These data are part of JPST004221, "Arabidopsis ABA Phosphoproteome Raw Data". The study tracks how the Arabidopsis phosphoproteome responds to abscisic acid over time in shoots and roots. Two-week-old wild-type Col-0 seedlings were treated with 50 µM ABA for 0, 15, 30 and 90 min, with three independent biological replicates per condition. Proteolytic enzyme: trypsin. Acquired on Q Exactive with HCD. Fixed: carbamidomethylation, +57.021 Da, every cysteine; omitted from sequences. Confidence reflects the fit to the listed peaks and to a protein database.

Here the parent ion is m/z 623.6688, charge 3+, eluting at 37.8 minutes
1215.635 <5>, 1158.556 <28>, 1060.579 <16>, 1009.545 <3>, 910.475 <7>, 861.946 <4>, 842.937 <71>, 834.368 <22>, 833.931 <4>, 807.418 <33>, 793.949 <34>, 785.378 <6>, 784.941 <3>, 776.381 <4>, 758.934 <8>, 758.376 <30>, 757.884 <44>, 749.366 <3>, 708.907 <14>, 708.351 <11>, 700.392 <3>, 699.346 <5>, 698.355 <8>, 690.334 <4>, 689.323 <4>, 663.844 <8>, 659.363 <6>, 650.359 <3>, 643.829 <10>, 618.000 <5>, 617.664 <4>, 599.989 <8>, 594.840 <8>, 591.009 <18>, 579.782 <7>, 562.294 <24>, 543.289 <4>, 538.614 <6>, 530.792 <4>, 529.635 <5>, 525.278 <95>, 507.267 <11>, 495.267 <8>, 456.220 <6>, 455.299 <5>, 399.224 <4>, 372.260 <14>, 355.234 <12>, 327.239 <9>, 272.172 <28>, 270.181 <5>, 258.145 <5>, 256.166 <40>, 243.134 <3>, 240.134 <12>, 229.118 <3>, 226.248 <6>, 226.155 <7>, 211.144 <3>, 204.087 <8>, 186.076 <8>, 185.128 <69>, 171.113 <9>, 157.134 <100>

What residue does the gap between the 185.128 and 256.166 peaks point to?
The separation is 71.038, consistent with alanine (A) at residue mass 71.037.

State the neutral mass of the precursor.
From (m/z − 1.00728) × 3 we get 1867.985 Da.

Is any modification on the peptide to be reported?
Reportable modification: yes; phosphorylation on T13.

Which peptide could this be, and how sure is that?
#1 ALAVVEKPIEEHT[Phospho]PKK 0.99

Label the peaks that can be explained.
157.134 [a2], 842.937 [y14++], 185.128 [b2], 757.884 [y12++], 256.166 [b3], 793.949 [y14-H3PO4++], 807.418 [y13++], 1158.556 [y9], 562.294 [y14+++], 591.009 [precursor-H3PO4+++], 1060.579 [y9-H3PO4], 372.260 [y3], 240.134 [int EK-H2O], 355.234 [b4], 708.351 [y11++], 643.829 [y10++], 327.239 [a4], 171.113 [int AV], 599.989 [y15+++], 594.840 [y10-H3PO4++], 226.155 [int KP], 579.782 [y9++], 659.363 [y11-H3PO4++], 538.614 [y13+++], 270.181 [int AVV], 699.346 [y11-H2O++], 258.145 [int EK], 618.000 [precursor-H2O+++ 13C], 455.299 [y4-H3PO4], 833.931 [y14-H2O++], 690.334 [y5], 530.792 [y9-H3PO4++], 861.946 [b15++], 399.224 [int AVVE], 617.664 [precursor-H2O+++], 211.144 [int PI], 229.118 [int VE], 243.134 [int IE], 749.366 [b13++]